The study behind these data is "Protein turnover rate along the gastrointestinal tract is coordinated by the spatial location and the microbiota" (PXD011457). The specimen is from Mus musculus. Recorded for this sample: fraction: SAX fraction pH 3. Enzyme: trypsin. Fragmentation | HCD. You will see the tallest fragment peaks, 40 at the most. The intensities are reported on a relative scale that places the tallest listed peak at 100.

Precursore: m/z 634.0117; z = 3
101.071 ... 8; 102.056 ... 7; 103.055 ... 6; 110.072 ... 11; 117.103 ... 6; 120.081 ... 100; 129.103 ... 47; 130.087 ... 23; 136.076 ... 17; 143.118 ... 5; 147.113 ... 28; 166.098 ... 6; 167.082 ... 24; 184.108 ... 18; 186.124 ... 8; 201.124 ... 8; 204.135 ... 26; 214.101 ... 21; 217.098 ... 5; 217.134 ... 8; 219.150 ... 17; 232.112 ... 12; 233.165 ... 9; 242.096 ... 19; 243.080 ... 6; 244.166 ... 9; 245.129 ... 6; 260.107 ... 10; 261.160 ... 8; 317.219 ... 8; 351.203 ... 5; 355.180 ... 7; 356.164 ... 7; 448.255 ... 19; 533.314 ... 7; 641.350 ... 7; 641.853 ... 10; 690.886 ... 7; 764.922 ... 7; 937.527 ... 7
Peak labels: 147.113 -> y(1) | 204.135 -> y(2) | 351.203 -> y(3) | 448.255 -> y(4) | 937.527 -> y(8) | 533.314 -> y(9)²⁺ | 641.350 -> y(11)²⁺ | 690.886 -> y(12)²⁺ | 260.107 -> b(2) | 129.103 -> y(1)-H2O | 130.087 -> y(1)-NH3 | 186.124 -> y(2)-H2O | 242.096 -> b(2)-H2O | 243.080 -> b(2)-NH3 | 355.180 -> b(3)-H2O | 356.164 -> b(3)-NH3 | 101.071 -> a(1) | 232.112 -> a(2) | 201.124 -> int. VT | 217.134 -> int. PF-CO | 233.165 -> int. IF-CO | 245.129 -> int. PF | 261.160 -> int. IF | 120.081 -> immonium F | 136.076 -> immonium Y | 641.853 -> y(11)²⁺ 13C
Putative peptide: QMIFVTDKGRYLPFGK (99%)
Modified residues: none
Monoisotopic mass: 1899.0077 Da
Matched intensity: 74%
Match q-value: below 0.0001
Organism: Mus musculus
Neutral mass: 1899.013 Da
Order taken from the database: Q1-M2, I3-F4, T6-D7, G9-L12